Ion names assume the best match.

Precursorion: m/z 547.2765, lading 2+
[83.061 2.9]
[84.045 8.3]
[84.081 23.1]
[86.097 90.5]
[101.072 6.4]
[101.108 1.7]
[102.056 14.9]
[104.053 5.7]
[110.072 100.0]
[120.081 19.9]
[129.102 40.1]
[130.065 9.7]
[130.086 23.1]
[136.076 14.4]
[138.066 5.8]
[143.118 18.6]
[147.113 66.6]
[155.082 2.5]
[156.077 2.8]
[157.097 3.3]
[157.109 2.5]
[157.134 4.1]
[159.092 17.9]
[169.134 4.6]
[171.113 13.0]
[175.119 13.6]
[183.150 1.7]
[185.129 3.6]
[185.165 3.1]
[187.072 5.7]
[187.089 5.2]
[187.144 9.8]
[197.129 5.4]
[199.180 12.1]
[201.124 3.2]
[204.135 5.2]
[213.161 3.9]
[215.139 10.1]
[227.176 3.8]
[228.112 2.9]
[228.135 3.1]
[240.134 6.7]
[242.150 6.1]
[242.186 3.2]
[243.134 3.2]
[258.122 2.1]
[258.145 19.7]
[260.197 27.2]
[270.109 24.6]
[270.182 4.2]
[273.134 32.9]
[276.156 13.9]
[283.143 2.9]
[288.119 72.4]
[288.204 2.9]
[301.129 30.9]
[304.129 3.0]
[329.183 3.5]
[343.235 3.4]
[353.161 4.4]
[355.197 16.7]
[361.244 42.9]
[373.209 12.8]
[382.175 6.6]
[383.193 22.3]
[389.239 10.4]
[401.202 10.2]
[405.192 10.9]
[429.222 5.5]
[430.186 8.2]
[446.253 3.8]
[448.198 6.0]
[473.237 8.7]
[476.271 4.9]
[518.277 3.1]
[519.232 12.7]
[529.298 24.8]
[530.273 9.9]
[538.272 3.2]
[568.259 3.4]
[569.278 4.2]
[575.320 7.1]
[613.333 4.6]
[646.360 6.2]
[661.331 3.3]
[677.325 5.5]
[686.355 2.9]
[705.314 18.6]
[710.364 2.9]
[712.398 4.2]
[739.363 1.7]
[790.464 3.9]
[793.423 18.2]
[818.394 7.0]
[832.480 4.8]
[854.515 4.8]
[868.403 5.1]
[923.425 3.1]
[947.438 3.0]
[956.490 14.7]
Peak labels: 147.113 y1 +K, 276.156 y2 +E, 389.239 y3 +I, 575.320 y4 +W, 646.360 y5 +A, 793.423 y6 +F, 956.490 y7 +Y, 301.129 b2 +HY, 448.198 b3 +F, 519.232 b4 +A, 705.314 b5 +W, 353.161 b5^2, 818.394 b6 +I, 947.438 b7 +E, 129.102 y1-H2O, 130.086 y1-NH3, 258.145 y2-H2O, 430.186 b3-H2O, 273.134 a2, 538.272 precursor-H2O^2, 215.139 int(IE-CO), 243.134 int(IE), 258.122 int(AW), 382.175 int(YFA), 405.192 int(FAW), 518.277 int(FAWI), 568.259 int(YFAW), 84.045 imm E-H2O, 84.081 imm K-NH3, 86.097 imm L/I, 101.108 imm K, 102.056 imm E, 110.072 imm H, 120.081 imm F, 136.076 imm Y, 159.092 imm W
Interpretation: HYFAWIEK (prob. 99%)
Modified residues: none
Elemental formula: C55H72N12O12
Theoretical neutral mass: 1092.5393 Da
Bonds covered: 7 of 7
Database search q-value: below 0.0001
Observed mass: 1092.538 Da

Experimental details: Organism: Methylocystis hydrogenophila. Cell pellets lysed by sonication in 2% sodium deoxycholate with TCEP at 95 °C, alkylated with iodoacetamide, digested with LysC and trypsin, SDC removed with TFA, C18 desalted; label-free LC-MS/MS on Q Exactive. The sample: strain: SC2; material: cells. Digestion of the proteins employed trypsin. Measured on Q Exactive.